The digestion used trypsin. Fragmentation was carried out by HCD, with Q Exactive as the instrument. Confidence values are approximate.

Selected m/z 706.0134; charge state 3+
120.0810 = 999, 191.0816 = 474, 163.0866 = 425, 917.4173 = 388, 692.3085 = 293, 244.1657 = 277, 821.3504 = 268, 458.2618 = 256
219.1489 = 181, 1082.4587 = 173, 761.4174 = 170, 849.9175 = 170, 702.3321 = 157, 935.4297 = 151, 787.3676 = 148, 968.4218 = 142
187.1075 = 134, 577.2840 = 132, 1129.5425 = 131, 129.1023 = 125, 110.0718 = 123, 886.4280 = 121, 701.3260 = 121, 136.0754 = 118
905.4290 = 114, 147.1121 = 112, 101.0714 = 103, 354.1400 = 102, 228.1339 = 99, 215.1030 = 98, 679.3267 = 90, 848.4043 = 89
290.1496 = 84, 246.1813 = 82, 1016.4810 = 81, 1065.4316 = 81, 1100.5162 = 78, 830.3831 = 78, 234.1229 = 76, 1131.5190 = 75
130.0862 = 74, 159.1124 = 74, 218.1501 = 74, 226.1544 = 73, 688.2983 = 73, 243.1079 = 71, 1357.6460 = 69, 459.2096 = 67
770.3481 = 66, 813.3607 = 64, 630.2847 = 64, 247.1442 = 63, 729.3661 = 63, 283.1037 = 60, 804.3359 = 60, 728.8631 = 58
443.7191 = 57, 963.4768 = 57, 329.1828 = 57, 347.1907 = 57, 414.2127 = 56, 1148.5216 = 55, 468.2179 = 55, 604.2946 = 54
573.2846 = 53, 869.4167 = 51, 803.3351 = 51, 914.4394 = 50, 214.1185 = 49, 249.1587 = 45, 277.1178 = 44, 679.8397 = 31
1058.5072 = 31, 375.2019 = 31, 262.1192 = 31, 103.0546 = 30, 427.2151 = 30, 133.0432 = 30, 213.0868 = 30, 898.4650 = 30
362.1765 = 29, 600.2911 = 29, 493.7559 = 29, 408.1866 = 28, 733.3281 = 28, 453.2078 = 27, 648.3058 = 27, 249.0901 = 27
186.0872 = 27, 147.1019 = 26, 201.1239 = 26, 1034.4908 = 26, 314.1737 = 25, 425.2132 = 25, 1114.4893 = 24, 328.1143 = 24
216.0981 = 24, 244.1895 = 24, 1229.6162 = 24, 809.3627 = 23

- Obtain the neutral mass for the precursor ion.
  With 1.00728 as the proton mass, (m/z − 1.00728) × 3 = 2115.018 Da.

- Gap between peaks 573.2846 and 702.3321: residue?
  The residue mass of glutamate (E) is 129.0426, which matches the gap of 129.0475.

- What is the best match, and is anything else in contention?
  TPEVTC[Carbamidomethyl]VVVDVSQEDPDVK
ID confidence: highly likely, 90%

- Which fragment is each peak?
  917.4173 = y8; 458.2618 = y4; 702.3321 = y6; 787.3676 = b7; 129.1023 = y1-H2O; 886.4280 = b8; 147.1121 = y1; 101.0714 = imm Q; 246.1813 = y2; 1016.4810 = y9; 1100.5162 = b10; 830.3831 = y7; 1131.5190 = y10; 130.0862 = y1-NH3; 688.2983 = b6; 459.2096 = y8++; 813.3607 = y7-NH3; 573.2846 = y5; 1058.5072 = p++; 427.2151 = b4; 133.0432 = imm C(cam); 1114.4893 = y10-NH3; 328.1143 = internal-DPD
Probably mixed in: LYHSEAFSVNFEDTEEAK, charge 3, m/z 705.98; its peaks: 218.1501 = y2; 347.1907 = y3; 414.2127 = b3; 577.2840 = y5; 630.2847 = b5; 692.3085 = y6; 701.3260 = b6; 821.3504 = y7; 968.4218 = y8; 1034.4908 = b9; 1082.4587 = y9